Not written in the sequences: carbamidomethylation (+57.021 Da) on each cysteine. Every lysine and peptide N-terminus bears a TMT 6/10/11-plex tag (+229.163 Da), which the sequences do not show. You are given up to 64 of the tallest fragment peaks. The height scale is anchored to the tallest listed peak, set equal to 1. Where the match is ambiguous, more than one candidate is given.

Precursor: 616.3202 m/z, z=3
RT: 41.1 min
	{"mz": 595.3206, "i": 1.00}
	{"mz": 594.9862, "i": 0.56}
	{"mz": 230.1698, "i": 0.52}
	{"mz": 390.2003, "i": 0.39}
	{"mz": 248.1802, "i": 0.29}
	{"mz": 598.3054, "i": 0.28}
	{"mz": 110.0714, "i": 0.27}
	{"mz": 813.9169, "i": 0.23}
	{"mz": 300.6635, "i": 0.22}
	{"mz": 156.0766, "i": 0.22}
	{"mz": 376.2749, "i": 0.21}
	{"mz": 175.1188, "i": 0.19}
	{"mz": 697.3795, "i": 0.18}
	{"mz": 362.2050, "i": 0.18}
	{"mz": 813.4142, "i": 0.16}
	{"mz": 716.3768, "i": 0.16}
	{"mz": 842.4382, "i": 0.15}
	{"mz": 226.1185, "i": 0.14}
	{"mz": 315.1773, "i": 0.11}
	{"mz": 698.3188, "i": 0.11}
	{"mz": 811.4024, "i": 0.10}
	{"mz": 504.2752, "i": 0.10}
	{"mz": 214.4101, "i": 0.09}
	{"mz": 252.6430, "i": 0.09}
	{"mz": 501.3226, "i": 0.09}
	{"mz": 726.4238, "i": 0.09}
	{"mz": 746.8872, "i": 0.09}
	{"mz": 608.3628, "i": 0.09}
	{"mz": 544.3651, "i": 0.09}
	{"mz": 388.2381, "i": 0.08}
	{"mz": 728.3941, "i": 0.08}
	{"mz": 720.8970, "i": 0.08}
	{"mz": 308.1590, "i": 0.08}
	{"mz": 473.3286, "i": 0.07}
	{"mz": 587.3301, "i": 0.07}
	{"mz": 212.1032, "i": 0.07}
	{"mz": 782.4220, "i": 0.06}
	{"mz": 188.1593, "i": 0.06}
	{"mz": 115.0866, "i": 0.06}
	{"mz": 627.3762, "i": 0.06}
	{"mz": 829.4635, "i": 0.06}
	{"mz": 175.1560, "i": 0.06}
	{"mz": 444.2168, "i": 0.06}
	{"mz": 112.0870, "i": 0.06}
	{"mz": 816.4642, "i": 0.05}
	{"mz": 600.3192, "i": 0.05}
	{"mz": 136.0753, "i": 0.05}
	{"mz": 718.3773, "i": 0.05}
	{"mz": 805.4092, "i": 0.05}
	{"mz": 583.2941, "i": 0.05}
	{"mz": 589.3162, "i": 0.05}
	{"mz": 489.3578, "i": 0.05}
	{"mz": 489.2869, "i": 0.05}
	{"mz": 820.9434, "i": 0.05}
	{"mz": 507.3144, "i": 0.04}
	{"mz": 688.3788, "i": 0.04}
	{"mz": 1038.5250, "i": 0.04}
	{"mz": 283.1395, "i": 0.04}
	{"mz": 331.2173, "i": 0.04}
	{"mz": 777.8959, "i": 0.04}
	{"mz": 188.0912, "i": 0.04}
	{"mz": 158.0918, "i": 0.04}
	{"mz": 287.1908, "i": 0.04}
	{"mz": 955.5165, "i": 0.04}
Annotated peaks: y1 +R 175.1188, b1 +C 390.2003, b4 +PQI 728.3941, b5 +N 842.4382, b6 +L 955.5165, y1-NH3 158.0918, y3-CH4SO 315.1773, y4-CH4SO 444.2168, y5-CH4SO 600.3192, a1 362.2050, p-CH4SO+++ 594.9862, imm. R-NH3 112.0870, tag ion 230.1698, p-CH4SO+++ M+1 595.3206
Candidates, best first:
1) CPQINLIDREGM(+15.99)R	0.90
Modified residues: oxidation on M12; Monoisotopic mass: 1845.9392 Da; Precursor mass error: -0.2 ppm; Explained intensity: 41%; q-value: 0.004
Probably co-isolated: TQQEIPNAETMK [z=3] - y1 376.2749, y2 507.3144, b3 587.3301, y3 608.3628, b4 716.3768, b5 829.4635

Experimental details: Digestion of the proteins employed trypsin.